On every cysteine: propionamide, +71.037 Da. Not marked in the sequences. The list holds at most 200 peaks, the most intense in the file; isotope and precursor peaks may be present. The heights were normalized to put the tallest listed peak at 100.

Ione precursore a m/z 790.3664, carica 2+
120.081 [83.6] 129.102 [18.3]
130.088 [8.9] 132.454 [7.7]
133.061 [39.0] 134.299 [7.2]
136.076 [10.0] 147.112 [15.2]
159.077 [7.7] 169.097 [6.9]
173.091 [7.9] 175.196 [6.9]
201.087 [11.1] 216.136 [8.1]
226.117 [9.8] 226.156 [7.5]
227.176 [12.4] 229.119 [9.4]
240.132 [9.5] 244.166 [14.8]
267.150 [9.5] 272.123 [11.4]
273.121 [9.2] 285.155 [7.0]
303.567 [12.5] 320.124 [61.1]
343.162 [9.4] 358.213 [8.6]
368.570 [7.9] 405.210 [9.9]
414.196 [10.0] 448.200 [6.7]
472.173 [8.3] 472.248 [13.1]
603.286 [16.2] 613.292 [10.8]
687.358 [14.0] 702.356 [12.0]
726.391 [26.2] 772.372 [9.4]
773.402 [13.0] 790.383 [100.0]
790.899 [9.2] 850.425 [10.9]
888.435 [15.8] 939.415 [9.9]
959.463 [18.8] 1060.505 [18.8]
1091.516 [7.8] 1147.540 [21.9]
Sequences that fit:
1. FGDLSTADAVMNNPK (confidence 0.90)
PTMs: none; Chemical formula: C67H106N18O24S; Error: -10.5 ppm; Share of listed intensity explained: 46%; Cleavages seen: 12 of 14; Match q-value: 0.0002; From protein: Hemoglobin subunit beta (HBB, P02070); Residues: 44-58; Protein's organism: Bos taurus; Precursor neutral mass: 1578.718 Da; Termini: one end was not made by the enzyme
Peak assignments: 120.081 [F immonium]; 320.124 [b3]; 1147.540 [y11]; 1060.505 [y10]; 959.463 [y9]; 129.102 [y1-H2O]; 603.286 [y5]; 888.435 [y8]; 147.112 [y1]; 244.166 [y2]; 472.248 [y4]; 773.402 [y7]; 702.356 [y6]; 229.119 [internal DL]; 130.088 [y1-NH3]; 358.213 [y3]; 173.091 [internal TA]; 226.156 [y2-H2O]

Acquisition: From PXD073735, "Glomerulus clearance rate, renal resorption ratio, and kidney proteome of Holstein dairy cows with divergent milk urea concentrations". The sample derives from Bos taurus. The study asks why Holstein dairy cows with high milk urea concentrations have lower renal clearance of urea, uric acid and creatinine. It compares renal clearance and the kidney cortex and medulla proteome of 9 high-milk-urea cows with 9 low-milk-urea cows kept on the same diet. The sample: strain: German Holstein; material: kidney cortex and medulla; medium: total mixed ration, 15% crude protein. Enzyme: trypsin. The instrument used was Q Exactive HF.